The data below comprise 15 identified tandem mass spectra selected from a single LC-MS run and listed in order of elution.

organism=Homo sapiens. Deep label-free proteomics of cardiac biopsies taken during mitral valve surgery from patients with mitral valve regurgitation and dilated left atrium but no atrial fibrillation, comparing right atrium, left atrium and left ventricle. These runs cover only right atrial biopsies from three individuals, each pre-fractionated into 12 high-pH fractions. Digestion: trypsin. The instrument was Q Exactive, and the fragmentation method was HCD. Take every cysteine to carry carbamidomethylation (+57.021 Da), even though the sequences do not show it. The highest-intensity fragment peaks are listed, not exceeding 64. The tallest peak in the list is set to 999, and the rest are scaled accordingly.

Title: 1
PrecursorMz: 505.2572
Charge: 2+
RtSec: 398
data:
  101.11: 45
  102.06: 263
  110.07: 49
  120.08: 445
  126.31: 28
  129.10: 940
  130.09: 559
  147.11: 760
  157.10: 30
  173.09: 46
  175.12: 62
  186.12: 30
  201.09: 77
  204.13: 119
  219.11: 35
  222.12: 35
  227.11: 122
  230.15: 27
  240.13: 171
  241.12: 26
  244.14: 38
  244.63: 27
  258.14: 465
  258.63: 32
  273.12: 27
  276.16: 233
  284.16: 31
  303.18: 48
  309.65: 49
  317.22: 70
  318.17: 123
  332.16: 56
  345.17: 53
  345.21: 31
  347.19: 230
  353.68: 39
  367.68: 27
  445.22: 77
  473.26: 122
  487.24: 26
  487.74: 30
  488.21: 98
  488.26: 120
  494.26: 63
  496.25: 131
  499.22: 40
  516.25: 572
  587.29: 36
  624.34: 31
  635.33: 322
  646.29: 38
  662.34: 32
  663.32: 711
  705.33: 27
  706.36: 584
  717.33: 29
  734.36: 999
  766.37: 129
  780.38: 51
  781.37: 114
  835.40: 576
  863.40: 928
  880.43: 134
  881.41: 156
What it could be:
#1 SRSNAFAEK (99%)
Protein: Lysocardiolipin acyltransferase 1 (LCLAT1, Q6UWP7)
Location: 213-221
Matched peaks: K immonium (101.11) | E immonium (102.06) | F immonium (120.08) | y1-H2O (129.10) | y1-NH3 (130.09) | y1 (147.11) | internal-AE-CO (173.09) | internal-AE (201.09) | internal-AF (219.11) | b2-NH3 (227.11) | b2 (244.14) | y2-H2O (258.14) | b5(2+) (258.63) | internal-SNA (273.12) | y2 (276.16) | a3 (303.18) | b6(2+) (332.16) | y3 (347.19) | b7(2+) (367.68) | b4 (445.22) | a5 (488.26) | y4 (494.26) | parent-H2O(2+) (496.25) | b5-NH3 (499.22) | b5 (516.25) | a6 (635.33) | b6-NH3 (646.29) | b6 (663.32) | a7 (706.36) | b7-NH3 (717.33) | b7 (734.36) | y7 (766.37) | a8 (835.40) | b8 (863.40)

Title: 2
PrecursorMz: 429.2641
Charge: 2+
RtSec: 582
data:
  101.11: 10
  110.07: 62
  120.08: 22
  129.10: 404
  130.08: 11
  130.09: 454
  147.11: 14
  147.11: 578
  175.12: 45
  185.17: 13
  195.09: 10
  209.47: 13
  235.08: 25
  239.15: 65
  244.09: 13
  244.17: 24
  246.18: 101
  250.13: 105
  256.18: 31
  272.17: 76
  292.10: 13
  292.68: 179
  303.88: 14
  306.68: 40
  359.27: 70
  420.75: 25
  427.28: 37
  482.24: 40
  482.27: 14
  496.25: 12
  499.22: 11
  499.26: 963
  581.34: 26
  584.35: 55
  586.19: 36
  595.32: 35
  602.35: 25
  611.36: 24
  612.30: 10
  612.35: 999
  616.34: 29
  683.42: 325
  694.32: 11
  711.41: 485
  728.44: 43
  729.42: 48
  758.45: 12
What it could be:
#1 VRQDLVK (99%)
Protein: Pyruvate dehydrogenase protein X component, mitochondrial (PDHX, O00330)
Location: 315-321
Matched peaks: K immonium (101.11) | y1-H2O (129.10) | y1-NH3 (130.09) | y1 (147.11) | b2-NH3 (239.15) | internal-QD (244.09) | y2 (246.18) | b4(2+) (250.13) | b2 (256.18) | b5(2+) (306.68) | y3 (359.27) | parent-NH3(2+) (420.75) | b4-NH3 (482.24) | b4 (499.26) | a5 (584.35) | b5-NH3 (595.32) | y5 (602.35) | b5 (612.35) | a6 (683.42) | b6 (711.41) | y6 (758.45)

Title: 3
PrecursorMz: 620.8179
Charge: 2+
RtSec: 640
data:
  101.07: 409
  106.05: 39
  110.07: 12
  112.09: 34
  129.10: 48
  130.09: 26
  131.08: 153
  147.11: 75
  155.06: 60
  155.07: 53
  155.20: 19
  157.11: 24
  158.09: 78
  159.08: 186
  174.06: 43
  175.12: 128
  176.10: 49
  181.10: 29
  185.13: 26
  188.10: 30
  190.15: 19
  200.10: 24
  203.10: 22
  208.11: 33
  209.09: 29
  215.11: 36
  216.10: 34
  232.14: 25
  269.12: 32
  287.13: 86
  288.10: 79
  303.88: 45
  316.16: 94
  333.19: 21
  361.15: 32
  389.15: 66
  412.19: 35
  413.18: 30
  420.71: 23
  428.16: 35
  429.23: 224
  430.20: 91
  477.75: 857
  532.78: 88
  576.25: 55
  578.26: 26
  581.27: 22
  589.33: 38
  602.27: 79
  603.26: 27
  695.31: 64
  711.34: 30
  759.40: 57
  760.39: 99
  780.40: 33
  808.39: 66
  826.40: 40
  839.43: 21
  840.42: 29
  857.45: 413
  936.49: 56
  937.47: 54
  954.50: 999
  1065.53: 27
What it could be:
#1 SAQPPGNSQNIK (99%)
Protein: Transforming acidic coiled-coil-containing protein 2 (TACC2, O95359)
Location: 21-32
Matched peaks: Q immonium (101.07) | y1-H2O (129.10) | y1-NH3 (130.09) | a2 (131.08) | y1 (147.11) | b2 (159.08) | internal-SQ-CO (188.10) | internal-AQ (200.10) | internal-SQ (216.10) | b3-H2O (269.12) | b3 (287.13) | y8-NH3(2+) (420.71) | y8(2+) (429.23) | y9(2+) (477.75) | y10-H2O(2+) (532.78) | internal-PPGNSQ (581.27) | y5 (589.33) | y7 (760.39) | y8-H2O (839.43) | y8-NH3 (840.42) | y8 (857.45) | y9-H2O (936.49) | y9-NH3 (937.47) | y9 (954.50) | y10-NH3 (1065.53)

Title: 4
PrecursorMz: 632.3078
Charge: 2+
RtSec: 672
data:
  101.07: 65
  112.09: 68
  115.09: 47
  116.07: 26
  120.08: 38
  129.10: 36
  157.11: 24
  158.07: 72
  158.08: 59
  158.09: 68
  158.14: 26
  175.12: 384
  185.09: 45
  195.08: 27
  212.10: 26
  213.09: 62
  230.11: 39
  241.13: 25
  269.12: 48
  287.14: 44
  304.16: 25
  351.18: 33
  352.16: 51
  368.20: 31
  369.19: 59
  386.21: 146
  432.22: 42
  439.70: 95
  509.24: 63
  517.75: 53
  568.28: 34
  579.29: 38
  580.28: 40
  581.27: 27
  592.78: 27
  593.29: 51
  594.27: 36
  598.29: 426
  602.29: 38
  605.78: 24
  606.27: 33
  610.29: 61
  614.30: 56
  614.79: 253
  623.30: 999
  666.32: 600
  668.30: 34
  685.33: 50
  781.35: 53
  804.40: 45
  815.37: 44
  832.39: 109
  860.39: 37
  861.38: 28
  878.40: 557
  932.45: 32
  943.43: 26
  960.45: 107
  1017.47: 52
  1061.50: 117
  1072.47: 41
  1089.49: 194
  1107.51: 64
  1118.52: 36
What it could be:
#1 QTRPDSFQER (99%)
Protein: Myopalladin (MYPN, Q86TC9)
Location: 622-631
Matched peaks: a1 (101.07) | R-NH3 immonium (112.09) | F immonium (120.08) | y1-H2O (157.11) | y1-NH3 (158.09) | y1 (175.12) | b2-H2O (212.10) | b2-NH3 (213.09) | b2 (230.11) | y2-NH3 (287.14) | y2 (304.16) | b3-H2O (368.20) | b3-NH3 (369.19) | b3 (386.21) | y3 (432.22) | y7(2+) (439.70) | y8-NH3(2+) (509.24) | y8(2+) (517.75) | y9(2+) (568.28) | y4 (579.29) | b5-H2O (580.28) | b5-NH3 (581.27) | b5 (598.29) | parent-H2O(2+) (623.30) | y5 (666.32) | b6-NH3 (668.30) | b6 (685.33) | y6 (781.35) | a7 (804.40) | b7-NH3 (815.37) | b7 (832.39) | y7-H2O (860.39) | y7-NH3 (861.38) | y7 (878.40) | a8 (932.45) | b8-NH3 (943.43) | b8 (960.45) | y8-NH3 (1017.47) | a9 (1061.50) | b9-NH3 (1072.47) | b9 (1089.49) | y9-NH3 (1118.52)

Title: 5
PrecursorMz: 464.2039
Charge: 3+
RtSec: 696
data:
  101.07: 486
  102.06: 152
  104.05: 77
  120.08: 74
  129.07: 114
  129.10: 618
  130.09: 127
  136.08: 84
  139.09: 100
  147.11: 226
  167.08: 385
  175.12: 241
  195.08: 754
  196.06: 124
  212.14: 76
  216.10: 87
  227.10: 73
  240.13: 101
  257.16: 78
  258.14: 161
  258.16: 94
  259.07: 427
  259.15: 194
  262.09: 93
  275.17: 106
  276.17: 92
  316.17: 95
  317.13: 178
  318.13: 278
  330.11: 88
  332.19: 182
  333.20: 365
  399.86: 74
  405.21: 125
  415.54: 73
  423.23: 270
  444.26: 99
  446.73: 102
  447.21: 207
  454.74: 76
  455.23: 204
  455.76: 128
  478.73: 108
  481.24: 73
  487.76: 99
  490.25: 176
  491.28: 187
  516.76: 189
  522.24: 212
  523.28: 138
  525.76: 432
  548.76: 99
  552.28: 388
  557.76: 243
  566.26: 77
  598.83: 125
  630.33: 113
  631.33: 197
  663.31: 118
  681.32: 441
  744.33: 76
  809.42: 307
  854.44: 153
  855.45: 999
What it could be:
#1 EM[Oxidation]ASM[Oxidation]KEEFTR (99%)
Protein: Myosin-7 (MYH7, P12883)
Location: 848-858
Matched peaks: a1 (102.06) | M immonium (104.05) | F immonium (120.08) | y1 (175.12) | b2-H2O (259.07) | y2 (276.17) | b3-H2O (330.11) | y6(2+) (405.21) | y3 (423.23) | y7-CH4SO(2+) (446.73) | y7(2+) (478.73) | y8-CH4SO(2+) (490.25) | y8(2+) (522.24) | y9-CH4SO(2+) (525.76) | y9-H2O(2+) (548.76) | y4 (552.28) | y9(2+) (557.76) | y5-H2O (663.31) | y5 (681.32) | y6 (809.42)

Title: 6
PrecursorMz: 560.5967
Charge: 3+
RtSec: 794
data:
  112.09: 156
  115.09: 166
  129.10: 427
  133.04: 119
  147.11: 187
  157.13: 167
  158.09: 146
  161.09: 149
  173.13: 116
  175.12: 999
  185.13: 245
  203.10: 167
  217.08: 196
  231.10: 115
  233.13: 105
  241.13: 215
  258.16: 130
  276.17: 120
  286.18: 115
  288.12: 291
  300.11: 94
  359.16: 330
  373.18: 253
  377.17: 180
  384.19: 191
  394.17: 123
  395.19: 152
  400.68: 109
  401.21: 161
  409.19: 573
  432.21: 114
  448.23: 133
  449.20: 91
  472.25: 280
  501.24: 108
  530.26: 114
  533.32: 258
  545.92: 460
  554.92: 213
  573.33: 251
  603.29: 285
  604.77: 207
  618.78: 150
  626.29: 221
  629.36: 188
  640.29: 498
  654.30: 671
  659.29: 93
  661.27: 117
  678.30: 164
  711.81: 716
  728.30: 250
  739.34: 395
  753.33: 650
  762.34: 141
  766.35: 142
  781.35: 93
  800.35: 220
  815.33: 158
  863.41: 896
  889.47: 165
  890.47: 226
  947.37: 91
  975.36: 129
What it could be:
#1 TRDAGCRPYMAPER (99%)
Protein: Dual specificity mitogen-activated protein kinase kinase 4 (MAP2K4, P45985)
Location: 261-274
Matched peaks: R-NH3 immonium (112.09) | C(cam) immonium (133.04) | y1-NH3 (158.09) | y1 (175.12) | b2-NH3 (241.13) | b2 (258.16) | b3 (373.18) | y3-NH3 (384.19) | b7-NH3(2+) (400.68) | y3 (401.21) | b7(2+) (409.19) | y7(2+) (432.21) | b8-NH3(2+) (449.20) | y4 (472.25) | b5 (501.24) | parent-NH3(3+) (554.92) | y5 (603.29) | b10(2+) (604.77) | y10(2+) (618.78) | b11(2+) (640.29) | y11(2+) (654.30) | b6 (661.27) | y12(2+) (711.81) | b13(2+) (753.33) | y6 (766.35) | y13-NH3(2+) (781.35) | b7-NH3 (800.35) | y7 (863.41)

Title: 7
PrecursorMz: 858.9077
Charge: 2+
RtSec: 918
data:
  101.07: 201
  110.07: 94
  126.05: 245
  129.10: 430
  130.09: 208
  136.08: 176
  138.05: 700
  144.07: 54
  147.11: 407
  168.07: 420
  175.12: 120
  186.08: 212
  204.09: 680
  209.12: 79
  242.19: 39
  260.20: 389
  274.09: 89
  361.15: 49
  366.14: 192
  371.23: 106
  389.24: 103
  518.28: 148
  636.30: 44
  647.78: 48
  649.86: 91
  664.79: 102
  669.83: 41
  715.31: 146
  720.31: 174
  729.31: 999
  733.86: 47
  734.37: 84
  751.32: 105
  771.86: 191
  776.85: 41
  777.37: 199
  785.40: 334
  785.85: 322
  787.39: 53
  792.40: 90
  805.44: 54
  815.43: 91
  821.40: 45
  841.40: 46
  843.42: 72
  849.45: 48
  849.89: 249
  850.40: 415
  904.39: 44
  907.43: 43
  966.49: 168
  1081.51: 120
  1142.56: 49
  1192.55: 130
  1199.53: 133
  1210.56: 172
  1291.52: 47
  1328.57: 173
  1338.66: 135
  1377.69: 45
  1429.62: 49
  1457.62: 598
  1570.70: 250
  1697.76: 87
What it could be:
#1 YSQKEDRYEEEIK (99%)
Protein: Tropomyosin alpha-1 chain (TPM1, P09493)
Location: 214-226
Matched peaks: Q immonium (101.07) | y1-H2O (129.10) | y1-NH3 (130.09) | Y immonium (136.08) | y1 (147.11) | y2-H2O (242.19) | y2 (260.20) | b3-H2O (361.15) | y3-H2O (371.23) | y3 (389.24) | y4 (518.28) | b5 (636.30) | b10(2+) (664.79) | y10(2+) (669.83) | b11-H2O(2+) (720.31) | b11(2+) (729.31) | y11(2+) (733.86) | b6 (751.32) | b12-H2O(2+) (776.85) | y12(2+) (777.37) | b12(2+) (785.85) | parent-H2O(2+) (849.89) | parent-NH3(2+) (850.40) | b7 (907.43) | y7 (966.49) | y8 (1081.51) | y9-H2O (1192.55) | b9 (1199.53) | y9 (1210.56) | b10 (1328.57) | y10 (1338.66) | a11 (1429.62) | b11 (1457.62) | b12 (1570.70)

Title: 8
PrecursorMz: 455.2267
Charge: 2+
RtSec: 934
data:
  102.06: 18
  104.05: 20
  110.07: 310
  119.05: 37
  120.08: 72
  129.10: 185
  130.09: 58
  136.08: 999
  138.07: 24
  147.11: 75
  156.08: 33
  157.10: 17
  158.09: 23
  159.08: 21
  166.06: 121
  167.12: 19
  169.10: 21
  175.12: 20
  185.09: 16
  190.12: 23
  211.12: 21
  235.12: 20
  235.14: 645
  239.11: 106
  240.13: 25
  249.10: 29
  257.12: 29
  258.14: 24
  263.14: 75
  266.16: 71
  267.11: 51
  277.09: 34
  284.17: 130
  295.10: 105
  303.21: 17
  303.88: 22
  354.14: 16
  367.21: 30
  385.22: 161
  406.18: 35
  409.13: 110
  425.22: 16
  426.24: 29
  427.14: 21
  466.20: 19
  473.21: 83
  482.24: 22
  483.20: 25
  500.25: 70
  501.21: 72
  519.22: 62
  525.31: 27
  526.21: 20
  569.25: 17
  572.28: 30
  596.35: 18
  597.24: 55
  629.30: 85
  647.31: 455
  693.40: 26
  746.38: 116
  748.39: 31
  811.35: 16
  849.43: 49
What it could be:
#1 YVFDTHK (99%)
Protein: Selenocysteine-specific elongation factor (EEFSEC, P57772)
Location: 584-590
Matched peaks: H immonium (110.07) | F immonium (120.08) | y1-H2O (129.10) | y1-NH3 (130.09) | Y immonium (136.08) | y1 (147.11) | internal-TH-CO (211.12) | a2 (235.14) | internal-TH (239.11) | b2 (263.14) | y2-H2O (266.16) | y2 (284.17) | internal-DTH (354.14) | y3-H2O (367.21) | y3 (385.22) | y4-H2O (482.24) | y4 (500.25) | internal-FDTH (501.21) | y5-H2O (629.30) | y5 (647.31) | y6 (746.38)

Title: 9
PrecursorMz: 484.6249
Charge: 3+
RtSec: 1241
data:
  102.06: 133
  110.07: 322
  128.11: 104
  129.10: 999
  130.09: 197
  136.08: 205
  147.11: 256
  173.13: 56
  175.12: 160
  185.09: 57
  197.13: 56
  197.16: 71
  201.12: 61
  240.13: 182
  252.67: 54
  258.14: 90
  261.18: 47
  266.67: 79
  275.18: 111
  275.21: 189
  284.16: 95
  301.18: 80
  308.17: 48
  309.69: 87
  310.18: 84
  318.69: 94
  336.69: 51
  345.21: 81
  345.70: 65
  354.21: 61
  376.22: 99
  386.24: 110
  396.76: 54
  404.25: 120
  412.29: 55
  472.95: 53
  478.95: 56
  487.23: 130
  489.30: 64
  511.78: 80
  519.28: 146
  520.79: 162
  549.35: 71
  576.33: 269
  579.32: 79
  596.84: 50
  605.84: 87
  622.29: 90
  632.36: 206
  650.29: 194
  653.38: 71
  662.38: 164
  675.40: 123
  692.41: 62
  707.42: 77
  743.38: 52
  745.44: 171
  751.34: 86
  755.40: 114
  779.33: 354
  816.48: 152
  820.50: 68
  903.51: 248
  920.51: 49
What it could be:
#1 KLGIHSALLDEKK (99%)
Protein: Glutaredoxin-related protein 5, mitochondrial (GLRX5, Q86SX6)
Location: 140-152
Matched peaks: E immonium (102.06) | H immonium (110.07) | y1-H2O (129.10) | y1-NH3 (130.09) | y1 (147.11) | internal-EK-H2O (240.13) | internal-EK (258.14) | b5-NH3(2+) (266.67) | b5(2+) (275.18) | y2 (275.21) | y5-NH3(2+) (308.17) | b6-H2O(2+) (309.69) | b6-NH3(2+) (310.18) | b6(2+) (318.69) | b7-H2O(2+) (345.21) | b7-NH3(2+) (345.70) | b7(2+) (354.21) | y3-H2O (386.24) | y3 (404.25) | b4 (412.29) | parent-NH3(3+) (478.95) | y9-H2O(2+) (511.78) | y4 (519.28) | y9(2+) (520.79) | b5 (549.35) | y11-H2O(2+) (596.84) | y11(2+) (605.84) | y5 (632.36) | b12(2+) (653.38) | y12(2+) (662.38) | b7 (707.42) | y6 (745.44) | y7 (816.48) | b8 (820.50) | y8 (903.51)
Another precursor seems to contribute: NRESYEVSLTQK (3+, m/z 485.25): y3 (376.22) | b4 (487.23) | y4 (489.30) | y5 (576.33) | b5 (650.29) | y6 (675.40) | b6 (779.33)

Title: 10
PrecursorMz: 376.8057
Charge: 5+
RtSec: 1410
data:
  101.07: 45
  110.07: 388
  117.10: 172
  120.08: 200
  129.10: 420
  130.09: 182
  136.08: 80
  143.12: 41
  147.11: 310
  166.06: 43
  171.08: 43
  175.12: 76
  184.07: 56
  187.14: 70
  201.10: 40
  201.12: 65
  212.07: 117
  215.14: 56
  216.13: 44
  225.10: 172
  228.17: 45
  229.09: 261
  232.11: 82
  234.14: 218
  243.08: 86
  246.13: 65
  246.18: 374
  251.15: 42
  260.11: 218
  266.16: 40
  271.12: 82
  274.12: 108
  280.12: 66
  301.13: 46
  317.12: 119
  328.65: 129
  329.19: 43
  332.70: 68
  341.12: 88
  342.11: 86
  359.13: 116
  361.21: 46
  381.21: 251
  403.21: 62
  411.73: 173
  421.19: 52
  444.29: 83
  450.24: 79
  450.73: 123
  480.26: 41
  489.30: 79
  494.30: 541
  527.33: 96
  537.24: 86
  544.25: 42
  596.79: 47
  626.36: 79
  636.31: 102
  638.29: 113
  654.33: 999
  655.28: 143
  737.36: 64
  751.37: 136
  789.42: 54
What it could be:
#1 LTDIHGNVLQYHKDVK (99%)
Protein: 3'(2'),5'-bisphosphate nucleotidase 1 (BPNT1, O95861)
Location: 262-277
Matched peaks: Q immonium (101.07) | H immonium (110.07) | y1-H2O (129.10) | y1-NH3 (130.09) | Y immonium (136.08) | y1 (147.11) | a2 (187.14) | b2 (215.14) | y2-H2O (228.17) | y2 (246.18) | y3 (361.21) | y7-H2O(2+) (450.24) | y7-NH3(2+) (450.73) | internal-HKDV (480.26) | y4 (489.30) | internal-YHKD (544.25) | y5 (626.36) | b7 (751.37) | y6 (789.42)

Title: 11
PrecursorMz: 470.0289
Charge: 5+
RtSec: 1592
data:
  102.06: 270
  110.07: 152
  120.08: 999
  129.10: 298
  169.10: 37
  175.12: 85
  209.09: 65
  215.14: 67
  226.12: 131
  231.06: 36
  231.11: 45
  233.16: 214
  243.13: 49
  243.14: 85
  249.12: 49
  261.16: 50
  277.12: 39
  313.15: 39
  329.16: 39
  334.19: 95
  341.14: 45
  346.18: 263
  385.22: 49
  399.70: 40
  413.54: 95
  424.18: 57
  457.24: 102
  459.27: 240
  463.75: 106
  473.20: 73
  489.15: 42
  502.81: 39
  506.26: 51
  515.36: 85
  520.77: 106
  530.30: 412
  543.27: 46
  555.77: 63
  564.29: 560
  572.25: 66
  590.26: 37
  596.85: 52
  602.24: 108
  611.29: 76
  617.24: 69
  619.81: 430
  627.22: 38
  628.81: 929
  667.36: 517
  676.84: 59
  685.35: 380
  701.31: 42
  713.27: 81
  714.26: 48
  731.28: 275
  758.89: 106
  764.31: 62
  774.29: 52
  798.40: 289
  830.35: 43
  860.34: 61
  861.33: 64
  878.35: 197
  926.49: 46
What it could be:
#1 VNKDDEEFIESNKMHAINGR (99%)
Protein: Ceruloplasmin (CP, P00450)
Location: 945-964
Matched peaks: E immonium (102.06) | H immonium (110.07) | F immonium (120.08) | y1 (175.12) | internal-IE-CO (215.14) | internal-DD (231.06) | internal-FI-CO (233.16) | internal-IE (243.13) | internal-NK (243.14) | internal-EF-CO (249.12) | internal-FI (261.16) | internal-EF (277.12) | y3-NH3 (329.16) | y6(2+) (334.19) | y3 (346.18) | y7(2+) (399.70) | b4 (457.24) | y4 (459.27) | y8(2+) (463.75) | internal-NKDD (473.20) | internal-DDEE (489.15) | y13(3+) (506.26) | y9(2+) (520.77) | y5 (530.30) | y10-NH3(2+) (555.77) | y10(2+) (564.29) | y11-H2O(2+) (619.81) | y11(2+) (628.81) | y6 (667.36) | y12-NH3(2+) (676.84) | y12(2+) (685.35) | b6 (701.31) | y13(2+) (758.89) | y7 (798.40) | b7 (830.35) | y8 (926.49)

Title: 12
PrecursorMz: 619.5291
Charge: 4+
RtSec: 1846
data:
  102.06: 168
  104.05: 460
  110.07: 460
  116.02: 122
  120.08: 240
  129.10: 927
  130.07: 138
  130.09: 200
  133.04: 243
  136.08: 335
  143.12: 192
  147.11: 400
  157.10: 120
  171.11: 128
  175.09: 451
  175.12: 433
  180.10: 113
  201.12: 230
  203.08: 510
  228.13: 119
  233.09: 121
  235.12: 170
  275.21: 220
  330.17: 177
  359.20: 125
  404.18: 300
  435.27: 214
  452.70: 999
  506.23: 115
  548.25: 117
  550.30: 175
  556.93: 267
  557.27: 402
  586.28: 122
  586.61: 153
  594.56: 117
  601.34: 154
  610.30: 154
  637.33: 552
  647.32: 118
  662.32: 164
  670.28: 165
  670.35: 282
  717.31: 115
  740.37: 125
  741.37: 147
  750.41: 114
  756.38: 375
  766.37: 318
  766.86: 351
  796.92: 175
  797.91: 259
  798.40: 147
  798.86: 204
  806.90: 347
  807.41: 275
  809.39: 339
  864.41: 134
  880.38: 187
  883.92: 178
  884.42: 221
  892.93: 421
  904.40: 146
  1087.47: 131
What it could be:
#1 MAVDGGCGDTGDWEGRWNHVKK (90%)
Protein: NEDD8-activating enzyme E1 catalytic subunit (UBA3, Q8TBC4)
Location: 22-43
Matched peaks: E immonium (102.06) | M immonium (104.05) | H immonium (110.07) | y1-H2O (129.10) | y1-NH3 (130.09) | C(cam) immonium (133.04) | y1 (147.11) | a2 (175.09) | b2 (203.08) | y2 (275.21) | y10(2+) (670.35) | y12(2+) (756.38) | y13(2+) (806.90) | y14(2+) (864.41) | y15-H2O(2+) (883.92) | y15-NH3(2+) (884.42) | y15(2+) (892.93) | y19(2+) (1087.47)

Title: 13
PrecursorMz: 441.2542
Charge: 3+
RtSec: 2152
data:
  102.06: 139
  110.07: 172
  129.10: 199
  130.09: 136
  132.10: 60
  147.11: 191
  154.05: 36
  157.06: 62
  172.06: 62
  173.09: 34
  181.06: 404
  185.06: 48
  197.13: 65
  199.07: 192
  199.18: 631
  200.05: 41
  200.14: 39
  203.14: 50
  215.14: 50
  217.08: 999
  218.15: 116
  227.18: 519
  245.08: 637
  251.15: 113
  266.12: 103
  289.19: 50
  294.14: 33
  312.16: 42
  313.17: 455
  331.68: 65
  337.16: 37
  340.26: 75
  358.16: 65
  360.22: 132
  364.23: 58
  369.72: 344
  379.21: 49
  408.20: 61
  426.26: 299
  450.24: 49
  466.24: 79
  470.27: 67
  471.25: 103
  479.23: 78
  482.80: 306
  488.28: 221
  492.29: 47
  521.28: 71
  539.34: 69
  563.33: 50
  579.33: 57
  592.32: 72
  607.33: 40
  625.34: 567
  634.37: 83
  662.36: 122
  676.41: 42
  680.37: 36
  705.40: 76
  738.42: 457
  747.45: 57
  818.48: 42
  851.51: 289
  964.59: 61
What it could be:
#1 DEILLLHQAAAK (99%)
Protein: Sarcolemmal membrane-associated protein (SLMAP, Q14BN4)
Location: 582-593
Matched peaks: E immonium (102.06) | H immonium (110.07) | y1-H2O (129.10) | y1-NH3 (130.09) | y1 (147.11) | internal-IL-CO (199.18) | y2-H2O (200.14) | a2 (217.08) | y2 (218.15) | internal-IL (227.18) | b2 (245.08) | internal-LH (251.15) | internal-HQ (266.12) | y3 (289.19) | y6(2+) (313.17) | internal-HQA (337.16) | internal-ILL (340.26) | b3 (358.16) | y4 (360.22) | internal-LLH (364.23) | y7(2+) (369.72) | internal-LHQ (379.21) | internal-HQAA (408.20) | y8(2+) (426.26) | internal-LHQA (450.24) | y9(2+) (482.80) | y5 (488.28) | internal-LLHQ (492.29) | y10(2+) (539.34) | y6 (625.34) | y7 (738.42) | y8 (851.51) | y9 (964.59)

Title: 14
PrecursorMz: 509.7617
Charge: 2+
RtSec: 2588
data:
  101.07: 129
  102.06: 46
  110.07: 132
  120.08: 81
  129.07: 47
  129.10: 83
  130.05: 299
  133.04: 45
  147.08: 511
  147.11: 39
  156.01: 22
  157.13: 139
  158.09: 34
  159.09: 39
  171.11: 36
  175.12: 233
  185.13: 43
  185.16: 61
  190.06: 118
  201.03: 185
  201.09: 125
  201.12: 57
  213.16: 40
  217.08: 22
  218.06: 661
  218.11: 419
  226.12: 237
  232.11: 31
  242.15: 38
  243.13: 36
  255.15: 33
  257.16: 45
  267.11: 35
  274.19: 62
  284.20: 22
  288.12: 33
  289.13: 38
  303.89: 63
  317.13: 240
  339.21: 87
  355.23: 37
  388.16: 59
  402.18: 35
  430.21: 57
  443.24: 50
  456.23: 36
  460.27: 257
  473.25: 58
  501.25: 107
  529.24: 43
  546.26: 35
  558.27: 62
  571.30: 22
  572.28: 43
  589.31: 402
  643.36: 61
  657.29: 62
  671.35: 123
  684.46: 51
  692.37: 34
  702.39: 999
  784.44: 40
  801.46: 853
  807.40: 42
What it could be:
#1 GCVLEWVR (99%)
Protein: Putative phospholipase B-like 2 (PLBD2, Q8NHP8)
Location: 341-348
Matched peaks: E immonium (102.06) | C(cam) immonium (133.04) | y1-NH3 (158.09) | W immonium (159.09) | y1 (175.12) | internal-VL-CO (185.16) | a2 (190.06) | internal-VL (213.16) | b2 (218.06) | internal-LE (243.13) | y2-NH3 (257.16) | y2 (274.19) | a3 (289.13) | b3 (317.13) | b4 (430.21) | y3-NH3 (443.24) | y3 (460.27) | parent-NH3(2+) (501.25) | y4-H2O (571.30) | y4-NH3 (572.28) | y4 (589.31) | y5 (702.39) | y6-NH3 (784.44) | y6 (801.46)

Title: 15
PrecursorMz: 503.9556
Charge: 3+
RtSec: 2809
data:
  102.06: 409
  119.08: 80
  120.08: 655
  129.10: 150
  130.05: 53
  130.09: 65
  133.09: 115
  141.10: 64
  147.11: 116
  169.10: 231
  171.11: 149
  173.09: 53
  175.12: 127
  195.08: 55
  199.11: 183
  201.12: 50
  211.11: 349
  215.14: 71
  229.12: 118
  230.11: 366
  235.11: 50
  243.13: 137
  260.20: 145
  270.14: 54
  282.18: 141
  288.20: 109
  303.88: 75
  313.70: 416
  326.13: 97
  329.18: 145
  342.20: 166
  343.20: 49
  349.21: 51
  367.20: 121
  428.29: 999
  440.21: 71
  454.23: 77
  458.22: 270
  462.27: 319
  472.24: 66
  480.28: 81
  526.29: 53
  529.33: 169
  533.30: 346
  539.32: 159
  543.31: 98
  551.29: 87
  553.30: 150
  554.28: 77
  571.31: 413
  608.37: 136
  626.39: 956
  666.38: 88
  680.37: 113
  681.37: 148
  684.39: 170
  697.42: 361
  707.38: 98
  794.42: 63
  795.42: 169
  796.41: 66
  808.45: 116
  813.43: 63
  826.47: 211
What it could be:
#1 TQVELLEAPTPALK (99%)
Protein: Glycogen [starch] synthase, muscle (GYS1, P13807)
Location: 75-88
Matched peaks: E immonium (102.06) | y1-H2O (129.10) | y1-NH3 (130.09) | internal-AP-CO (141.10) | y1 (147.11) | internal-AP (169.10) | internal-PT-CO (171.11) | internal-PT (199.11) | internal-VE-CO (201.12) | internal-VE-H2O (211.11) | internal-EL-CO (215.14) | internal-VE (229.12) | b2 (230.11) | internal-EL (243.13) | y2 (260.20) | internal-APT (270.14) | internal-PAL (282.18) | y6(2+) (313.70) | b3 (329.18) | internal-VEL (342.20) | y7(2+) (349.21) | internal-APTP (367.20) | y4 (428.29) | b4-H2O (440.21) | b4 (458.22) | internal-PTPAL (480.28) | y5 (529.33) | a5 (543.31) | b5-H2O (553.30) | b5-NH3 (554.28) | b5 (571.31) | y6-H2O (608.37) | y6 (626.39) | b6-H2O (666.38) | b6 (684.39) | y7 (697.42) | b7-H2O (795.42) | b7-NH3 (796.41) | y8-H2O (808.45) | b7 (813.43) | y8 (826.47)